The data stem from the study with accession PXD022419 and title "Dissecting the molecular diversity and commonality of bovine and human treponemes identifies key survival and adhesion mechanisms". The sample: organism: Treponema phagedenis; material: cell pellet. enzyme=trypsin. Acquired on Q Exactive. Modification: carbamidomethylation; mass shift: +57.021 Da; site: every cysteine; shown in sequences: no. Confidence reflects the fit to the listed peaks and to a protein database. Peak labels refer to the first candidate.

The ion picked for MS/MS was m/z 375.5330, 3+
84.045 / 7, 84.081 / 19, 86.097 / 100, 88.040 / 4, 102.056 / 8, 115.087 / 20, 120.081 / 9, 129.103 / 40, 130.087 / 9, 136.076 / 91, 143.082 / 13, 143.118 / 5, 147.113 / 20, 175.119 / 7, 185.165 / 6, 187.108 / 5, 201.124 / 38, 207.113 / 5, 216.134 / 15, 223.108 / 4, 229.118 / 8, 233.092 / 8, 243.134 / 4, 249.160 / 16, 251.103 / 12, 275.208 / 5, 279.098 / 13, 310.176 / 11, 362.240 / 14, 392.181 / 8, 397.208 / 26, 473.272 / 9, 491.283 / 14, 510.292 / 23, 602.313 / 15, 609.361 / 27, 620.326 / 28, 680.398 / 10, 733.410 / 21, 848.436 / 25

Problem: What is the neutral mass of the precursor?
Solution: The m/z less the proton mass (1.00728), all multiplied by 3, is 1123.577 Da.

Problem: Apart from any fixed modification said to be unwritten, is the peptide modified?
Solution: Nope.

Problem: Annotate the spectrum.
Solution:
* 147.113 = y1+
* 275.208 = y2+
* 362.240 = y3+
* 491.283 = y4+
* 620.326 = y5+
* 733.410 = y6+
* 848.436 = y7+
* 392.181 = b3+
* 129.103 = y1-H2O+
* 130.087 = y1-NH3+
* 473.272 = y4-H2O+
* 602.313 = y5-H2O+
* 249.160 = a2+
* 201.124 = internal DL-CO
* 216.134 = internal SK
* 229.118 = internal DL
* 243.134 = internal LE
* 251.103 = internal YD-CO
* 279.098 = internal YD
* 84.045 = immonium E-H2O
* 84.081 = immonium K-NH3
* 86.097 = immonium L/I
* 88.040 = immonium D
* 102.056 = immonium E
* 136.076 = immonium Y

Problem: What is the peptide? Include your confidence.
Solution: LYDLEESKK
Confidence: 99%
Alternatives: -

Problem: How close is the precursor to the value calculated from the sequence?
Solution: The error is +0.9 ppm relative to the theoretical m/z of 375.5326.